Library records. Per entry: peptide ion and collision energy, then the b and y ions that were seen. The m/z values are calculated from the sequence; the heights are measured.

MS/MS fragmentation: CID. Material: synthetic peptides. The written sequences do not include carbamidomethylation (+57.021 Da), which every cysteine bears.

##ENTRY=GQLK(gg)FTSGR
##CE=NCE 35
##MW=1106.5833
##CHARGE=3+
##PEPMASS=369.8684
[160.090:3] [y3²⁺]
[175.119:2] [y1]
[186.087:63] [b2]
[210.614:21] [y4²⁺]
[232.140:17] [y2]
[271.158:55] [b4²⁺]
[284.148:57] [y5²⁺]
[299.171:29] [b3]
[319.172:87] [y3]
[344.692:88] [b5²⁺]
[395.216:52] [b6²⁺]
[405.217:52] [y6²⁺]
[420.220:71] [y4]
[438.732:13] [b7²⁺]
[461.759:100] [y7²⁺]
[467.243:2] [b8²⁺]
[525.788:1] [y8²⁺]
[541.309:28] [b4]
[567.289:35] [y5]
[688.378:10] [b5]
[789.425:1] [b6]
END

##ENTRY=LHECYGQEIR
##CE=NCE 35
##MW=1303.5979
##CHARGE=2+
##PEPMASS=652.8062
[251.150:42] [b2]
[288.203:13] [y2]
[380.193:21] [b3]
[417.246:5] [y3]
[540.224:7] [b4]
[545.304:3] [y4]
[596.264:49] [y9²⁺]
[602.326:20] [y5]
[703.287:8] [b5]
[760.308:2] [b6]
[765.389:13] [y6]
[888.367:4] [b7]
[925.420:39] [y7]
[1017.409:15] [b8]
[1054.462:100] [y8]
[1130.494:5] [b9]
END

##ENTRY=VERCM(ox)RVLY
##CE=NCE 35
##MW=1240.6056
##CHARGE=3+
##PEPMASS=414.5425
[182.081:13] [y1]
[229.118:2] [b2]
[295.165:3] [y2]
[424.697:2] [b6²⁺]
[474.231:10] [b7²⁺]
[507.255:22] [y7²⁺]
[530.773:100] [b8²⁺]
[571.776:34] [y8²⁺]
END

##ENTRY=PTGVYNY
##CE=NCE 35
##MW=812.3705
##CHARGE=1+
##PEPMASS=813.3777
[256.129:9] [b3]
[296.124:10] [y2]
[355.198:54] [b4]
[459.187:30] [y3]
[518.261:96] [b5]
[558.256:4] [y4]
[615.277:100] [y5]
[632.304:93] [b6]
[716.325:12] [y6]
END

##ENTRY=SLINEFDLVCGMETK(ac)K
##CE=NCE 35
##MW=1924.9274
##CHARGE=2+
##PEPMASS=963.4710
[317.218:3] [y2]
[418.266:11] [y3]
[547.309:15] [y4]
[557.293:5] [b5]
[678.349:5] [y5]
[704.361:5] [b6]
[735.371:38] [y6]
[806.871:10] [y13²⁺]
[819.388:11] [b7]
[863.413:13] [y14²⁺]
[895.401:100] [y7]
[932.472:15] [b8]
[994.470:41] [y8]
[1031.541:28] [b9]
[1107.554:18] [y9]
[1191.571:14] [b10]
[1222.581:31] [y10]
[1248.593:3] [b11]
[1369.649:26] [y11]
[1379.633:13] [b12]
[1498.692:8] [y12]
[1508.676:11] [b13]
[1609.724:3] [b14]
[1612.734:9] [y13]
[1779.829:8] [b15]
END